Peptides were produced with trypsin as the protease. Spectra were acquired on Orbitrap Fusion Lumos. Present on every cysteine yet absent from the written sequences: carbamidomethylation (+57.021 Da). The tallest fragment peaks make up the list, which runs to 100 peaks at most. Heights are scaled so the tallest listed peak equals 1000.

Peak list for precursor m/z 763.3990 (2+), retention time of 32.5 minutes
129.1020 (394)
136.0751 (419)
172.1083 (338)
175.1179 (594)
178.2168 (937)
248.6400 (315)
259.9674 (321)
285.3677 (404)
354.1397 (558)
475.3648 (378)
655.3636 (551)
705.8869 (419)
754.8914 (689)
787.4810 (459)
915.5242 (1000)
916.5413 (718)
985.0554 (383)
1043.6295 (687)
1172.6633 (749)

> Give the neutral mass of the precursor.
1524.783 Da, obtained as 2 × (m/z − 1.00728).

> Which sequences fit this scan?
  DTHEKQDTLVALR, almost certain, 99%

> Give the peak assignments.
175.1179: y1, 354.1397: b3, 655.3636: y11²⁺, 705.8869: y12²⁺, 754.8914: p-NH3²⁺, 915.5242: y8, 1043.6295: y9, 1172.6633: y10